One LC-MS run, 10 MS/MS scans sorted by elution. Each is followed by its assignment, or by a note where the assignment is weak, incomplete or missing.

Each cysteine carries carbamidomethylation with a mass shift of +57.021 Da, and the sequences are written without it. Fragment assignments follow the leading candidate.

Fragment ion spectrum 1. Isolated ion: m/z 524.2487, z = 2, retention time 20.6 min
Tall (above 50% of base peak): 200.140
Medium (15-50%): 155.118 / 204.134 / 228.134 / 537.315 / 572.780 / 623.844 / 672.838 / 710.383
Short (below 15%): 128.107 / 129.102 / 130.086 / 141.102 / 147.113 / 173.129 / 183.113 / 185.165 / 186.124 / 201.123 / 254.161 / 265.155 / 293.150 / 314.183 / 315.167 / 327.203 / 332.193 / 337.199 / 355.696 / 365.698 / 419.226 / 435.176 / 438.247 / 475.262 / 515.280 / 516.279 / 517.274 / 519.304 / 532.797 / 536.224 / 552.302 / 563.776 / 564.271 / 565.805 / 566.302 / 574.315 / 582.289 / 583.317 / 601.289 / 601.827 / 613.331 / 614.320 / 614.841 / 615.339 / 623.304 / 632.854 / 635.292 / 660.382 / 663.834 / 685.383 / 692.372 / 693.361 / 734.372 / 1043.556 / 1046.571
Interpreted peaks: {"y1": 147.113, "y2": 204.134, "y3": 332.193, "y4": 419.226, "y5": 516.279, "y6": 613.331, "y7": 710.383, "y7^2": 355.696, "b3": 435.176, "y1-H2O": 129.102, "y1-NH3": 130.086, "y2-H2O": 186.124, "y3-H2O": 314.183, "y3-NH3": 315.167, "y7-H2O": 692.372, "y7-NH3": 693.361, "b3-H3PO4": 337.199, "precursor-H3PO4^2": 475.262}
Putative IDs: {"RT(+79.97)PPPSQGK": 0.90}
Mods: phosphorylation on T2

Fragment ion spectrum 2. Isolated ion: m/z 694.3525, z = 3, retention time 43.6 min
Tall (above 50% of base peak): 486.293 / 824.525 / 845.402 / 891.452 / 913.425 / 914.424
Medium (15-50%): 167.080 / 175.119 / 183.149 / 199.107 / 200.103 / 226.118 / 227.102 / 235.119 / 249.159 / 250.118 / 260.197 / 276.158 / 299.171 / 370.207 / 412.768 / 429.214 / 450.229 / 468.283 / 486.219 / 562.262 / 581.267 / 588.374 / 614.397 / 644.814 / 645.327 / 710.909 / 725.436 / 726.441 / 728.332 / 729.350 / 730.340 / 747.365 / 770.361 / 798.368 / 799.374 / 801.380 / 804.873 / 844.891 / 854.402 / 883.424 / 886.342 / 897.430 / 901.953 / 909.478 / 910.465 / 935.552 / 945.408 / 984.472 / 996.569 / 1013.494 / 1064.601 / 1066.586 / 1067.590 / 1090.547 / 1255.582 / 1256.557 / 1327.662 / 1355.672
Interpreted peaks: {"y2": 276.158, "y4": 486.293, "y5": 614.397, "y7": 824.525, "y7^2": 412.768, "y12^2": 710.909, "y15^2": 901.953, "b7": 886.342, "y4-H2O": 468.283, "y8-H2O": 935.552, "y9-NH3": 1064.601, "b5-H3PO4": 562.262, "b11-H3PO4": 1255.582, "a2": 250.118}
Putative IDs: {"NYKSS(+79.97)PEIQEPIKPLEK picked at isotope +1": 0.55, "NYKS(+79.97)SPEIQEPIKPLEK picked at isotope +1": 0.25, "NY(+79.97)KSSPEIQEPIKPLEK picked at isotope +1": 0.10}

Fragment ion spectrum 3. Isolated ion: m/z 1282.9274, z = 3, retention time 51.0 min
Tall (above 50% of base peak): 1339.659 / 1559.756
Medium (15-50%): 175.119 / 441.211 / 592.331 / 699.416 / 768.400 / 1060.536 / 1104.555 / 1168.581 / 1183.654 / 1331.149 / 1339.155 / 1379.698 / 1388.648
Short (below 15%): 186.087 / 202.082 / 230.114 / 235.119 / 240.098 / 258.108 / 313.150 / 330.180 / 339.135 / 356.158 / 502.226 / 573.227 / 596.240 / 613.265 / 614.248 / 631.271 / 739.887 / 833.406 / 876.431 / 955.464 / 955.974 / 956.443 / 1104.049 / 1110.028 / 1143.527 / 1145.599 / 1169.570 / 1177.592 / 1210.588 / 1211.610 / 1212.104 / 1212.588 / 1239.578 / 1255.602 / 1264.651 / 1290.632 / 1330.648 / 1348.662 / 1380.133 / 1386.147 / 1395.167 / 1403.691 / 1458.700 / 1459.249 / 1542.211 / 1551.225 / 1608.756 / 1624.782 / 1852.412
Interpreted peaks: {"y1": 175.119, "y7": 699.416, "y12": 1183.654, "y12^2": 592.331, "b2": 186.087, "b5": 502.226, "b6": 631.271, "y15-H3PO4^2": 739.887, "y16-H3PO4^2": 768.400, "y18-H3PO4^2": 876.431, "y20-H3PO4^2": 955.464, "y22-H3PO4^2": 1060.536, "y23-H3PO4^2": 1104.049, "y26-H3PO4^2": 1211.610, "y28-H3PO4^2": 1290.632, "y29-H3PO4^2": 1339.155, "y32-NH3^2": 1551.225, "b4-H2O": 356.158, "b6-H2O": 613.265, "b6-NH3": 614.248, "PSQ internal": 313.150, "PSQQ internal": 441.211, "y20-H3PO4^2 13C": 955.974, "y23-H3PO4^2 13C": 1104.555, "y26-H3PO4^2 13C": 1212.104, "y29-H3PO4^2 13C": 1339.659}
Putative IDs: {"ANSTQEPSQQPASSGASPLSASEGPES(+79.97)PGSSRPSVAGLR picked at isotope +1": 0.90}
Mods: phosphorylation on S27

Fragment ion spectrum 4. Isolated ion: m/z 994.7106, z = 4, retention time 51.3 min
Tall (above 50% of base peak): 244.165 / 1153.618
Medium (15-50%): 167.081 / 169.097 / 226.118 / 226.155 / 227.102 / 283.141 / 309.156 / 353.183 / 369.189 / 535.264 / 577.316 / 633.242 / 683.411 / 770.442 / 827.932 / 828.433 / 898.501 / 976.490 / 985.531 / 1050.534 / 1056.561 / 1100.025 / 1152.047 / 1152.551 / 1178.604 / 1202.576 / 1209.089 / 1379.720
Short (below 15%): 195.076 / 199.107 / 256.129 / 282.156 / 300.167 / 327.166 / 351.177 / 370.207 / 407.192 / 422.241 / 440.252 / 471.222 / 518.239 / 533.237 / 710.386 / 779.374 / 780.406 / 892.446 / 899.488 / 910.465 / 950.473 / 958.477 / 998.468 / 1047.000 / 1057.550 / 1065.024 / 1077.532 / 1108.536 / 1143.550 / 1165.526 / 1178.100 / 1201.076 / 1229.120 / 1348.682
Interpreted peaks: {"y2": 244.165, "y7": 683.411, "y8": 770.442, "y10": 898.501, "y11": 985.531, "y12": 1056.561, "y13": 1153.618, "y13^2": 577.316, "y15": 1379.720, "y23^2": 1178.100, "b3": 300.167, "y2-H2O": 226.155, "b3-H2O": 282.156, "b3-NH3": 283.141, "b4-H3PO4": 369.189, "b6-H2O": 633.242, "PGA internal": 226.118, "SPA internal": 256.129, "SPAA internal": 327.166, "PPPD internal": 407.192, "PGATI internal": 440.252, "PASGAS internal": 471.222, "PEIRVN(+0.98) internal": 710.386, "y23^2 13C": 1178.604}
Putative IDs: {"GNKS(+79.97)PSPPPDGSPAAT(+79.97)PEIRVN(+0.98)HEPEPASGASPGATIPK": 0.35, "GNKS(+79.97)PS(+79.97)PPPDGSPAATPEIRVNHEPEPASGASPGATIPK picked at isotope +1": 0.35, "GNKS(+79.97)PSPPPDGS(+79.97)PAATPEIRVNHEPEPASGASPGATIPK picked at isotope +1": 0.10, "GNKS(+79.97)PSPPPDGSPAAT(+79.97)PEIRVNHEPEPASGASPGATIPK picked at isotope +1": 0.05, "none of these": 0.15}

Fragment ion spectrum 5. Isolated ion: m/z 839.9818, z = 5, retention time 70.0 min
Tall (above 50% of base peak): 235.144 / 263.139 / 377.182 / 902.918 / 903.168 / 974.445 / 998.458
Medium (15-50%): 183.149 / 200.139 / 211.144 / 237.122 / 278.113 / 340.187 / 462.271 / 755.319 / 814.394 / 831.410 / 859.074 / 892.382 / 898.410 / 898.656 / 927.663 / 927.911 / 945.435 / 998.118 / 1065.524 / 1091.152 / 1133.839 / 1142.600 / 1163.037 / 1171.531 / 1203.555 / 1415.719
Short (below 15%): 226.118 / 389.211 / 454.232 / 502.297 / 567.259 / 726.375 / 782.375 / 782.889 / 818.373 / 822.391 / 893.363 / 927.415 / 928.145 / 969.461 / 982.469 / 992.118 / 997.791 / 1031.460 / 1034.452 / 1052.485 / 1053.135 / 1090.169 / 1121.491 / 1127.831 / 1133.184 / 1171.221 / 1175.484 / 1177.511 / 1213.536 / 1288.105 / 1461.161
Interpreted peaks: {"y5": 567.259, "y7": 755.319, "y8": 892.382, "y11": 1175.484, "y14^2": 782.375, "y21^2": 1171.531, "b2": 263.139, "b3": 377.182, "b16^2": 927.415, "y21-NH3^2": 1163.037, "y23-NH3^2": 1288.105, "y27-NH3^2": 1461.161, "a2": 235.144, "PLE internal": 340.187, "PLEN internal": 454.232, "b16^2 13C": 927.911}
Putative IDs: {"VYNIPLENY(+79.97)ASGSDHLGSHERPDKFLGPEHGMSSMSR picked at isotope +1": 0.40, "VYNIPLENYAS(+79.97)GSDHLGSHERPDKFLGPEHGMSSMSR picked at isotope +1": 0.05, "VYNIPLENYASGS(+79.97)DHLGSHERPDKFLGPEHGMSSMSR picked at isotope +1": 0.05, "none of these": 0.50}

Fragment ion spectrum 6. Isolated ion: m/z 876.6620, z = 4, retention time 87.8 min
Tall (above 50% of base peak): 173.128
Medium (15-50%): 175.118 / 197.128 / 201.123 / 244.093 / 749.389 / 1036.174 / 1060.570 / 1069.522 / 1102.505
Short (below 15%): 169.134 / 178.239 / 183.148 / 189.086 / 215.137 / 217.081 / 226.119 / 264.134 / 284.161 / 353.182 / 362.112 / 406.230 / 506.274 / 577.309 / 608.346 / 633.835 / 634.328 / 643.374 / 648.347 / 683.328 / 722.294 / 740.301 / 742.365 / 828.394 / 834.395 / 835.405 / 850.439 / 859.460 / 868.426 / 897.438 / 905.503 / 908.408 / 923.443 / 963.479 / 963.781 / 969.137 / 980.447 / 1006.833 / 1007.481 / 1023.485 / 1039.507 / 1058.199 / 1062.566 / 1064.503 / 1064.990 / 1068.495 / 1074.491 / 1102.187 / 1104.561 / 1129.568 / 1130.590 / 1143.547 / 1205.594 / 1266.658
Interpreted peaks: {"y1": 175.118, "y4": 506.274, "y5": 577.309, "y6": 648.347, "y7": 749.389, "y8": 850.439, "y10": 1060.570, "b2": 201.123, "y12-H3PO4": 1266.658, "y12-H3PO4^2": 633.835, "y16-H3PO4^2": 834.395, "b3-H2O": 284.161, "a2": 173.128}
Putative IDs: {"SLTSLDTALAELRDN(+0.98)HSQADHS(+79.97)PLTTAAPFSR": 0.60, "SLTSLDTALAELRDNHSQADHS(+79.97)PLTTAAPFSR picked at isotope +1": 0.20, "SLTSLDTALAELRDNHSQ(+0.98)ADHS(+79.97)PLTTAAPFSR": 0.10}

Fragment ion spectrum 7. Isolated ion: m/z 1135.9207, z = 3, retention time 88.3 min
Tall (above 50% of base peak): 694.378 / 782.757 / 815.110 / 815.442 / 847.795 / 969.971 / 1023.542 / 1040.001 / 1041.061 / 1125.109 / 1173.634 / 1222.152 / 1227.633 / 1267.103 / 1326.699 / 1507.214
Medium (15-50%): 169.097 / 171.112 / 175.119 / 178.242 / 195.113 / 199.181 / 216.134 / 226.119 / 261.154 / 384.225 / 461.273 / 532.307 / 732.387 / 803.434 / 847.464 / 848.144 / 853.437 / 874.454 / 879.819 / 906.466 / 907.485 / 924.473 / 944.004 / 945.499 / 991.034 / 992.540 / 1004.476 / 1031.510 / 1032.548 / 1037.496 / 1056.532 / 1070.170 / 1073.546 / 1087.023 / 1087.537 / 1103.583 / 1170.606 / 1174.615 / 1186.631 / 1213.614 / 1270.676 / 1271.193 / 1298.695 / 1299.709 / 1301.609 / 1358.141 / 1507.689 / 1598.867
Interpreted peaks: {"y2": 261.154, "y4": 461.273, "y5": 532.307, "y7": 732.387, "y8": 803.434, "y9": 874.454, "y10": 945.499, "y11": 1073.546, "y12": 1186.631, "y13": 1299.709, "b8": 853.437, "b9": 924.473, "b10": 1023.542, "b11": 1170.606, "b12": 1227.633, "b13": 1326.699, "y11-NH3": 1056.532, "y20-H3PO4^2": 991.034, "y20-NH3^2": 1031.510, "y26-H3PO4^2": 1271.193, "b9-H2O": 906.466, "a2": 199.181}
Putative IDs: {"ILSDVTHSAVFGVPASKS(+79.97)TQLLQAAAAEASLNK picked at isotope +1": 0.40, "ILSDVTHSAVFGVPAS(+79.97)KSTQLLQAAAAEASLNK picked at isotope +1": 0.30, "ILSDVTHSAVFGVPASKST(+79.97)QLLQAAAAEASLNK picked at isotope +1": 0.30}

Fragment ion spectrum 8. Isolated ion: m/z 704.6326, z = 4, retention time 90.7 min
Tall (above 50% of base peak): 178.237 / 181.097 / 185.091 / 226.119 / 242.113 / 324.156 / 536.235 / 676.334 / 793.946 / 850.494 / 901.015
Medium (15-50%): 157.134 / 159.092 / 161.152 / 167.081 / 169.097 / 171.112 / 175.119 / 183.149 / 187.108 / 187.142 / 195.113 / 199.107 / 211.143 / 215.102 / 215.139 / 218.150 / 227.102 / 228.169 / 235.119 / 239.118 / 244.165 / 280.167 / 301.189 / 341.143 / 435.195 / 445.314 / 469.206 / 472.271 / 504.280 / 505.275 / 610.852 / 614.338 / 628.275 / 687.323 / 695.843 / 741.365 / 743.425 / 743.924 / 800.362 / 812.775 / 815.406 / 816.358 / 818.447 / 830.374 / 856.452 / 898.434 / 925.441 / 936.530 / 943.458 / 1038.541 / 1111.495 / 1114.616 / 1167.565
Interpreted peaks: {"y2": 218.150, "y4": 445.314, "y14^2": 743.425, "y15^2": 793.946, "y16^2": 850.494, "y17^2": 901.015, "y18^2": 936.530, "y21^2": 1114.616, "y23^3": 818.447, "b2": 215.102, "b7": 830.374, "b8": 943.458, "b8-H2O": 925.441, "a2": 187.108, "PQDQ internal": 469.206, "y14^2 13C": 743.924}
Putative IDs: {"VDFPQDQLATLTGRIQEAGTEVVKAK picked at isotope +1": 0.90}
Mods: none

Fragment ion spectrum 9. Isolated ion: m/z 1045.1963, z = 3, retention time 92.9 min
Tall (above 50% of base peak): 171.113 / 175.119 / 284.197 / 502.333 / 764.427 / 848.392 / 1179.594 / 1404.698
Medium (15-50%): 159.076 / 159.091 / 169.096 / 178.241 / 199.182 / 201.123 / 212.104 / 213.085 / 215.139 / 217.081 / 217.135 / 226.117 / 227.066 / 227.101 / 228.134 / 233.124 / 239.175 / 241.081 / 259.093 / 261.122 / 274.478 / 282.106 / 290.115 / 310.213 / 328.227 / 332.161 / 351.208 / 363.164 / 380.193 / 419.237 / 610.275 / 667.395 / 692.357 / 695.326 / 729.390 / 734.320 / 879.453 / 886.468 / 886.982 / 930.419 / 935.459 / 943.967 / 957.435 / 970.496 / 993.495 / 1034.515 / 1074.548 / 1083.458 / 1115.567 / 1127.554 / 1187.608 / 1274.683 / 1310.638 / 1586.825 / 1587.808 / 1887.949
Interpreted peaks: {"y1": 175.119, "y4": 502.333, "y6": 764.427, "y7": 879.453, "y10": 1179.594, "y12": 1404.698, "y16^2": 935.459, "b2": 171.113, "b3": 284.197, "b21^2": 1127.554, "y9-H2O": 1074.548, "y14-H3PO4": 1586.825, "y16-H3PO4^2": 886.468, "y17-H3PO4^2": 943.967, "y22-H3PO4^2": 1187.608, "PYA internal": 332.161}
Putative IDs: {"AVLITYGPYAVN(+0.98)GKIS(+79.97)PQSNVDFDLTLR picked at isotope +1": 0.90}
Mods: deamidation on N12 and phosphorylation on S16

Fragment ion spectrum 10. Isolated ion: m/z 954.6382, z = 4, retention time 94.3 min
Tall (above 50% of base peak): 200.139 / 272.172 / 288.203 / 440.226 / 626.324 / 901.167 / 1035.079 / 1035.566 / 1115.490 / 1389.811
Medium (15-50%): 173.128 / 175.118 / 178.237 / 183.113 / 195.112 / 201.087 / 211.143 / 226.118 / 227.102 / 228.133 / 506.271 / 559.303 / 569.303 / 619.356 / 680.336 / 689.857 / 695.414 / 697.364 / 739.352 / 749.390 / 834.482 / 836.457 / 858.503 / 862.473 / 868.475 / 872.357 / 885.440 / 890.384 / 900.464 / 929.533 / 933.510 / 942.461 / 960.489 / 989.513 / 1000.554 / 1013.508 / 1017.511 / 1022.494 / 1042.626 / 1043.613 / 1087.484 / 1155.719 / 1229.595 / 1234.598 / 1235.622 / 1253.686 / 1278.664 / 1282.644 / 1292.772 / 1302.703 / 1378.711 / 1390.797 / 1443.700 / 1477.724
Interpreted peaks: {"y1": 175.118, "y2": 272.172, "y4": 506.271, "y5": 619.356, "y9": 1000.554, "b2": 201.087, "y13-H3PO4": 1378.711, "y13-H3PO4^2": 689.857}
Putative IDs: {"AEEEECENDGVGGSLLCSYGT(+79.97)PPDS(+79.97)PGNLLSFPR picked at isotope +2": 0.20, "AEEEECENDGVGGSLLCS(+79.97)YGTPPDS(+79.97)PGNLLSFPR picked at isotope +2": 0.15, "AEEEECENDGVGGS(+79.97)LLCSYGTPPDS(+79.97)PGNLLSFPR picked at isotope +2": 0.15, "none of these": 0.50}

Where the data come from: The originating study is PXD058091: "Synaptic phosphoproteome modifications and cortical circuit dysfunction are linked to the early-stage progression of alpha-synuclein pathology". The sample originates from Mus musculus. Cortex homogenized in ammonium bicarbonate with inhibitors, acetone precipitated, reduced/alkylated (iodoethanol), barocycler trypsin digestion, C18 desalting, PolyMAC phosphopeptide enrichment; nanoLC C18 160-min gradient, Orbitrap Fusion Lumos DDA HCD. Conditions of this sample: strain: C57; material: sensorimotor cortex homogenate; treatment: alpha-synuclein preformed fibrils; time: 3 months post-injection; extract: phosphopeptide enrichment (PolyMAC). Peptides were produced with trypsin as the protease. For these measurements the instrument was Orbitrap Fusion Lumos and fragmentation was done by HCD.